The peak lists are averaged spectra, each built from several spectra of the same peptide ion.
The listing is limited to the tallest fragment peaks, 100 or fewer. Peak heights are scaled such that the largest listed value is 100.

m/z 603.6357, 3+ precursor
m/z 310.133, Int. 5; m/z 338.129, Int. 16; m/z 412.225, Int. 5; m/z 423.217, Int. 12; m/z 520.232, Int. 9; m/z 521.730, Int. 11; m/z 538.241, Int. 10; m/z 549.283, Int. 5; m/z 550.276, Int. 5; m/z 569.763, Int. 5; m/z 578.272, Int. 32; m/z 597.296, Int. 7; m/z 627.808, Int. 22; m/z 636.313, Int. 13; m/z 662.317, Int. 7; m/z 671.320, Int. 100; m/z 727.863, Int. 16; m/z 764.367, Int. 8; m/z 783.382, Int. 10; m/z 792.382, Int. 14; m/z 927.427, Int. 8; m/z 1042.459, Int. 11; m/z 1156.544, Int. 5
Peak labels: 412.225 [y3], 549.283 [y4], 636.313 [y5], 764.367 [y6], 927.427 [y7], 1042.459 [y8], 521.730 [y8²⁺], 578.272 [y9²⁺], 627.808 [y10²⁺], 671.320 [y11²⁺], 727.863 [y12²⁺], 792.382 [y13²⁺], 569.763 [y9-NH3²⁺], 662.317 [y11-H2O²⁺], 783.382 [y13-H2O²⁺], 338.129 [b3-NH3], 538.241 [b5-NH3], 1156.544 [b10-NH3], 520.232 [int LDYQ]
Best match: QPEISVLDYQSHQHK
Posterior probability: 99%
Modified residues: none | Formula: C79H121N23O26 | Matched intensity: 91% | Order not shown by the fragments: Q1-P2, Q13-K15

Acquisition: Origin (species): Zea mays. The fragmentation method was CID.